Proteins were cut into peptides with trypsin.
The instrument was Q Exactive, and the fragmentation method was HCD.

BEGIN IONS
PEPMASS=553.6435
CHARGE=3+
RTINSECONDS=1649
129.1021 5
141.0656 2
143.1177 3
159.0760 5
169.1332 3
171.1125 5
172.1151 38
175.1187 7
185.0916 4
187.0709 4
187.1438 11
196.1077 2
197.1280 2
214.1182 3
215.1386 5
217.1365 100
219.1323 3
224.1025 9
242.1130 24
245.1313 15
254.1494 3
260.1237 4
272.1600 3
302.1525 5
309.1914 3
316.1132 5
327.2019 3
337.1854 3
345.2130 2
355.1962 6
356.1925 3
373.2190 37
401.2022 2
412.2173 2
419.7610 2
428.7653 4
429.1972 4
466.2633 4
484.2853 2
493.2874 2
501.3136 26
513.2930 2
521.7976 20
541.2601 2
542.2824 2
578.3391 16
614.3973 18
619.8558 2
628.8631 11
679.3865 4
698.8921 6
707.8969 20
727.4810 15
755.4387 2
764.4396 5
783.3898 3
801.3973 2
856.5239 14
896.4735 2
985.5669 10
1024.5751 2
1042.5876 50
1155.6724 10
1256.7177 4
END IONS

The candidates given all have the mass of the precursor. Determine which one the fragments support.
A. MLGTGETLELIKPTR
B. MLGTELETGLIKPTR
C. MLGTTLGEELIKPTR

The answer is C. For the b and y ions, the match counts are 14 for A, 12 for B and 20 for C.

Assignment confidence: confident, 99%
Peak labels: a2 (217.1365), y9 (1042.5876), y3 (373.2190), y4 (501.3136), int GTT-H2O (242.1130), y9++ (521.7976), y13++ (707.8969), y5 (614.3973), y10++ (578.3391), b2 (245.1313), y6 (727.4810), y7 (856.5239), y11++ (628.8631), int TL-CO (187.1438), y10 (1155.6724), y8 (985.5669), y1 (175.1187), y13-H2O++ (698.8921), b3 (302.1525), int GEE (316.1132), int GT (159.0760), int TL (215.1386), y14++ (764.4396), int LG (171.1125), int LGEE (429.1972), int GE (187.0709), int GTT (260.1237), y7++ (428.7653), y11 (1256.7177), y12++ (679.3865), int LG-CO (143.1177), int LGT (272.1600), int KPT-H2O (309.1914), int LGT-H2O (254.1494), y3-NH3 (356.1925), int KPT (327.2019), y8++ (493.2874), int GT-H2O (141.0656), y9-H2O (1024.5751), int TLGE (401.2022), int TL-H2O (197.1280), y7-H2O++ (419.7610), y14-H2O++ (755.4387), y11-H2O++ (619.8558), y4-NH3 (484.2853)